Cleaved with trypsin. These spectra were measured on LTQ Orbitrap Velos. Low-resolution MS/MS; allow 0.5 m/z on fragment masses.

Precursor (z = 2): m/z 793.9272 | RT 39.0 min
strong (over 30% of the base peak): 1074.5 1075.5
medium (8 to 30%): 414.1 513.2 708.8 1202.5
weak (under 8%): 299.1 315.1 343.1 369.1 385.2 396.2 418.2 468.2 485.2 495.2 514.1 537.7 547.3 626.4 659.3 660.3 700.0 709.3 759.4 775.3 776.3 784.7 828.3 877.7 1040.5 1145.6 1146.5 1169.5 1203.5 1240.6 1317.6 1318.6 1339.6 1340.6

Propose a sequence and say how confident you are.
AVVDGAPAM[+15.9949]VLEAVTK - probable

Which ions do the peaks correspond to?
ion	m/z
b4	385.2
a5	414.1
y4	418.2
a6	485.2
b6-H2O	495.2
b6	513.2
b6 iso1	514.1
y10 2+	537.7
y5	547.3
y13 2+	659.3
y6	660.3
y14 2+	708.8
y7	759.4
b9	828.3
b11	1040.5
y10	1074.5
y10 iso1	1075.5
y11	1145.6
y11 iso1	1146.5
b12	1169.5
y12	1202.5
y12 iso1	1203.5
b13	1240.6
y13	1317.6
y13 iso1	1318.6
b14	1339.6
b14 iso1	1340.6

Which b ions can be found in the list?
b4, b6, b9, b11, b12, b13 and b14.